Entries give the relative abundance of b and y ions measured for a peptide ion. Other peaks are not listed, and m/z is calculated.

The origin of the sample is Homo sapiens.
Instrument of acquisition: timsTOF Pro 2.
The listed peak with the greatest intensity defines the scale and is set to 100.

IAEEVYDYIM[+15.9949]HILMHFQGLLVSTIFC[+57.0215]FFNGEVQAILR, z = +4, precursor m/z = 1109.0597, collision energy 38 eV
288.203 76 y2
401.287 59 y3
472.324 28 y4
542.282 44 b5
600.383 41 y5
647.351 72 y11++
699.451 46 y6
727.366 30 y12++
800.901 100 y13++
820.372 59 b7
828.494 13 y7
885.515 35 y8
999.558 32 y9
1075.508 63 b17++
1096.520 56 b9
1104.019 27 b18++
1146.627 14 y10
1160.561 44 b19++
1217.103 13 b20++
1266.637 27 b21++
1293.695 33 y11
1310.153 13 b22++
1360.677 56 b23++
1417.219 54 b24++
1490.753 32 b25++
1527.309 32 y26++
1570.768 13 b26++
1644.302 37 b27++

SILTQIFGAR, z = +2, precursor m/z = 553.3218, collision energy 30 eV
450.246 24 y4
543.314 70 b5
563.330 56 y5
656.398 22 b6
691.389 100 y6
792.436 24 y7
905.520 20 y8

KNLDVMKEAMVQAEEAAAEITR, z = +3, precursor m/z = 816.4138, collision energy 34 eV
389.251 9 y3
471.256 42 b4
479.755 28 b8++
515.273 36 b9++
518.293 29 y4
570.325 27 b5
580.794 56 b10++
589.330 100 y5
594.796 8 y11++
630.328 17 b11++
644.331 7 y12++
660.367 65 y6
694.357 48 b12++
701.365 18 b6
729.876 39 b13++
731.405 41 y7
794.397 18 b14++
829.460 18 b7
858.918 9 b15++
860.447 40 y8
873.938 18 y16++
894.437 16 b16++
929.956 26 b17++
939.458 51 y17++
958.503 15 b8
965.474 15 b18++
988.993 34 y18++
989.490 14 y9
1029.540 18 b9
1029.995 58 b19++
1046.506 38 y19++
1060.527 27 y10
1103.048 8 y20++
1137.061 10 b21++
1160.070 7 y21++
1160.580 33 b10
1188.585 35 y11
1259.649 7 b11
1287.654 7 y12

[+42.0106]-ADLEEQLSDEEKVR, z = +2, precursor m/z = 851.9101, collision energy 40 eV
274.187 28 y2
342.166 60 b3
402.282 29 y3
471.209 100 b4
531.325 47 y4
600.251 46 b5
660.367 40 y5
728.310 31 b6
775.394 6 y6
841.394 6 b7
862.427 45 y7
928.426 21 b8
975.511 31 y8
1103.569 24 y9
1172.495 14 b10
1232.612 32 y10
1361.654 25 y11

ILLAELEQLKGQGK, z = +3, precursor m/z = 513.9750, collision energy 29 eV
204.134 12 y2
227.175 20 b2
315.700 5 y6++
332.193 9 y3
340.259 12 b3
379.730 14 y7++
389.214 100 y4
411.297 2 b4
444.251 38 y8++
500.793 70 y9++
517.309 81 y5
540.339 17 b5
565.314 62 y10++
600.833 86 y11++
630.393 83 y6
653.423 4 b6
657.375 58 y12++
713.917 18 y13++
758.452 66 y7
782.466 7 b7
887.495 72 y8
910.524 2 b8
1000.579 44 y9
1129.621 31 y10
1200.658 29 y11
1313.742 11 y12

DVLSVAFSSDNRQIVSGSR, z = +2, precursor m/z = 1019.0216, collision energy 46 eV
514.287 76 b5
585.324 42 b6
819.425 85 b8
1016.560 100 y9
1523.756 30 y14

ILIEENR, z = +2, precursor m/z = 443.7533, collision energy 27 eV
227.175 77 b2
289.162 91 y2
418.204 15 y3
547.247 69 y4
660.331 100 y5
773.415 37 y6

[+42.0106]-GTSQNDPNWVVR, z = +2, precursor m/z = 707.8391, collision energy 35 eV
274.187 100 y2
373.256 64 y3
559.335 34 y4
673.378 15 y5
770.431 30 y6
885.458 64 y7
999.501 15 y8

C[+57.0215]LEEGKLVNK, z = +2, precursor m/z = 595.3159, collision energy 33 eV
274.122 100 b2
360.224 67 y3
403.165 44 b3
473.308 44 y4
532.207 36 b4
589.229 20 b5
787.467 16 y7
830.408 18 b7
916.510 16 y8
1043.519 39 b9

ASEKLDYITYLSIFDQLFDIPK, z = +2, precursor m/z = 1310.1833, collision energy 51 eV
244.166 88 y2
357.250 22 y3
644.325 67 b6
920.472 24 b8
1122.583 20 y9
1297.667 45 b11
1435.783 98 y12
1497.784 20 b13
1598.846 100 y13

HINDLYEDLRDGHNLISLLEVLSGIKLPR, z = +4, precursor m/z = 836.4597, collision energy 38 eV
365.193 32 b3
385.256 53 y3
442.290 100 y8++
513.351 27 y4
593.304 13 b5
612.887 34 y11++
626.435 29 y5
635.315 62 b10++
669.429 32 y12++
683.456 30 y6
721.339 60 b12++
756.367 35 b6
770.488 40 y7
846.890 31 b14++
883.051 13 y16++
883.572 65 y8
903.432 74 b15++
982.641 34 y9
1003.490 29 b17++
1111.683 30 y10
1181.095 14 b20++
1230.630 26 b21++
1294.232 45 y23++
1424.884 17 y13

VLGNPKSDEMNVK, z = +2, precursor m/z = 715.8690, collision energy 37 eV
213.160 18 b2
246.181 21 y2
270.181 33 b3
360.224 41 y3
384.224 21 b4
491.265 54 y4
609.372 35 b6
620.307 8 y5
735.334 25 y6
811.431 27 b8
822.366 57 y7
940.473 8 b9
950.461 34 y8
1047.514 100 y9
1071.514 18 b10
1161.557 18 y10
1185.557 8 b11
1218.578 8 y11
1284.625 37 b12
1331.662 8 y12